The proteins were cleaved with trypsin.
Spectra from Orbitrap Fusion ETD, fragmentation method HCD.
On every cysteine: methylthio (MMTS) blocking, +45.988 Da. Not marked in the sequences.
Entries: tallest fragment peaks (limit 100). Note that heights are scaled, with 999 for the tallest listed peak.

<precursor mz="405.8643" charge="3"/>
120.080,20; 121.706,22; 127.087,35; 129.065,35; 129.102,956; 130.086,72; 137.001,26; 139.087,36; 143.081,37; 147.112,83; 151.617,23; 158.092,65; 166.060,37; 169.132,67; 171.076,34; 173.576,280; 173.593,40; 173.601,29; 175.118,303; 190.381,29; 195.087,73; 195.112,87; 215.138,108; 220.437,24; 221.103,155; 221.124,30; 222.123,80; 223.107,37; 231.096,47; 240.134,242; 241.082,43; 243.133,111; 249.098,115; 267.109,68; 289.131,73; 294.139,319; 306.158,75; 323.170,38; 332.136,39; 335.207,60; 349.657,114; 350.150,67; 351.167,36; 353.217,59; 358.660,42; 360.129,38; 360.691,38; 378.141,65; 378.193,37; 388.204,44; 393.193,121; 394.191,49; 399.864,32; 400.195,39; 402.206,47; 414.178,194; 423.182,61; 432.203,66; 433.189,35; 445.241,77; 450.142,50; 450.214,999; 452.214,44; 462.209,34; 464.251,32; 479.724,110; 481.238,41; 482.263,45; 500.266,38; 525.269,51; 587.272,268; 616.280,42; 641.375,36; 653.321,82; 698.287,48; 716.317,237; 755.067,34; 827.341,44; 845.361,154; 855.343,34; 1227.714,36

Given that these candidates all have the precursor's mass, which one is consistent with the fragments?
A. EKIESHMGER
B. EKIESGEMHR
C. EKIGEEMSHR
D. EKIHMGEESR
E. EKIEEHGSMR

(E)

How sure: 0.99
Marked peaks: 158.092 (y1-17); 175.118 (y1); 195.087 (int(HG)); 215.138 (int(IE-28)); 240.134 (b2-18); 243.133 (int(IE)); 249.098 (int(EH-18)); 267.109 (int(EH)); 289.131 (y2-17); 294.139 (y5^2); 306.158 (y2); 349.657 (y6-18^2); 350.150 (y6-17^2); 353.217 (b3-18); 358.660 (y6^2); 393.193 (y3); 399.864 (precursor-18^3); 400.195 (precursor-17^3); 414.178 (y7-18^2); 423.182 (y7^2); 432.203 (y4-18); 433.189 (y4-17); 450.214 (y4); 479.724 (y8^2); 482.263 (b4-18); 500.266 (b4); 587.272 (y5); 716.317 (y6); 827.341 (y7-18); 845.361 (y7)